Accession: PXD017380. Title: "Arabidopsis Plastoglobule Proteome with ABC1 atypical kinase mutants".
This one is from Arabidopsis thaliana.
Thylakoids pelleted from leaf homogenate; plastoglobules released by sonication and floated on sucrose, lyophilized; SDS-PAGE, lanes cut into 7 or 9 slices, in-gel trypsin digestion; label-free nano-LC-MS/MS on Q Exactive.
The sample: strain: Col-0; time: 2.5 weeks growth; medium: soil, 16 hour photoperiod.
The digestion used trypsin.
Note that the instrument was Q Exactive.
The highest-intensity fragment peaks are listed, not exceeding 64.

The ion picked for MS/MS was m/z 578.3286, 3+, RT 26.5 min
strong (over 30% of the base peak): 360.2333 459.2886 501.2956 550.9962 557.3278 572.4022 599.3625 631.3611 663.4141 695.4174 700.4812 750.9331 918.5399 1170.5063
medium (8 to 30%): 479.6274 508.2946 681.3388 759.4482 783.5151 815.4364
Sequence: NTQKITEAM[Oxidation]KLVAAAK
Match probability: 90%
Also possible: -
Modified residues: oxidation on M9; Molecular formula: C74H133N21O24S; Monoisotopic mass: 1731.9553 Da; Bonds covered: 7 of 15; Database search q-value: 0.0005; Residues whose order the peaks leave open: N1-T2, I5-E7, A8-M9, K10-L11, A13-K16
Fragment annotation:
  360.2333 y4
  459.2886 y5
  700.4812 y7
  918.5399 y9
  631.3611 y12++
  695.4174 y13++
  759.4482 y14++
  815.4364 b7
  783.5151 y8-CH4SO
  663.4141 y13-CH4SO++
  750.9331 y14-NH3++